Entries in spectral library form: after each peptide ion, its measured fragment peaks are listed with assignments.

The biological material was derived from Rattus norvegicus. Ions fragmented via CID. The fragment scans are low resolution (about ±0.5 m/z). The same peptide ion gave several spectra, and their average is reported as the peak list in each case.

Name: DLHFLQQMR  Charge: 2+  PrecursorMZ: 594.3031
251.10 2%, 285.20 6%
306.20 3% [y2], 348.20 10% [b3-H2O]
366.20 17% [b3], 367.30 3% [b3 M+1]
387.30 2%, 398.30 3%
434.30 7% [y3], 471.60 5%
480.40 100% [y7²⁺], 483.50 3%
485.30 6%, 513.20 11% [b4]
514.20 3% [b4 M+1], 519.20 3%
520.80 4%, 528.00 3%
532.30 3%, 537.00 37% [y8²⁺]
541.90 6%, 545.10 4%
551.20 3%, 555.10 5%
557.00 3%, 558.50 6%
562.30 20% [y4], 563.40 7% [y4 M+1]
565.30 4%, 566.40 4%
567.90 30%, 569.00 3%
570.50 3%, 571.60 18%
572.60 7%, 574.00 2%
575.40 9%, 576.10 16%
577.10 16%, 578.50 3%
582.60 4%, 585.00 38% [prec-H2O²⁺]
585.80 23%, 626.30 9% [b5]
627.40 2% [b5 M+1], 654.10 3%
675.40 35% [y5], 676.40 9% [y5 M+1]
681.00 2%, 714.40 3%
715.40 2%, 719.10 18%
724.60 3%, 725.40 2%
754.30 7% [b6], 755.40 3% [b6 M+1]
772.50 4%, 773.90 2%
806.40 2%, 822.40 53% [y6]
823.50 23% [y6 M+1], 882.40 3% [b7]
959.30 3%, 1013.60 3% [b8]
Posterior probability: 0.99

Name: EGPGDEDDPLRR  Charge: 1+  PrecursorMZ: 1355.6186
523.40 1%, 541.40 11% [y4]
542.50 2% [y4 M+1], 638.50 1%
639.60 3%, 656.40 28% [y5]
657.40 6% [y5 M+1], 771.50 1%
882.50 3%, 900.40 6% [y7]
901.50 2% [y7 M+1], 1145.70 1%
1163.40 8% [b11-H2O], 1164.40 4% [b11-H2O M+1]
1181.40 16% [b11], 1182.50 6% [b11 M+1]
1199.60 9%, 1200.80 2%
1208.60 2%, 1209.20 1%
1226.50 5% [y11], 1227.60 2% [y11 M+1]
1277.40 2%, 1295.30 2%
1301.60 2%, 1302.50 1%
1319.50 34%, 1320.50 21%
1321.40 2%, 1335.30 1%
1337.50 100% [prec-H2O], 1338.60 36%
Posterior probability: 0.99

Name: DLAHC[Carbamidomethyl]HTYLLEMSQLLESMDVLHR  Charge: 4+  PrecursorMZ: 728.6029
491.00 36%, 499.90 40% [b8²⁺]
527.40 25%, 547.50 25%
556.20 57%, 556.90 31%
559.30 25%, 612.70 32%
613.60 24%, 639.30 23% [y5]
661.80 26%, 668.50 28%
670.70 24%, 671.30 28%
677.60 61%, 686.60 33%
691.20 59%, 692.20 30%
693.40 75%, 694.00 46%
695.70 30%, 697.40 24%
700.30 25%, 701.80 56%
702.70 42%, 707.20 61%
708.20 48%, 709.50 27%
710.60 48%, 711.50 29%
712.40 29%, 713.30 28%
714.30 43% [y12²⁺], 715.10 66%
715.80 37%, 716.60 33%
717.90 33%, 719.10 37%
720.00 33%, 780.10 74% [y13²⁺]
798.40 24%, 821.80 27%
835.30 28% [b7], 841.60 33%
844.70 100% [y14²⁺], 845.60 50%
850.30 25% [b14²⁺], 851.00 26%
857.40 28% [y7], 859.60 58%
889.30 32%, 893.80 26%
894.70 25%, 895.60 39%
898.10 25% [b15-H2O²⁺], 900.90 76% [y15²⁺]
901.60 50%, 906.20 28%
907.20 42% [b15²⁺], 921.00 32%
957.40 30% [y16²⁺], 958.00 44%
986.40 30% [y8], 1082.30 35%
Posterior probability: 0.99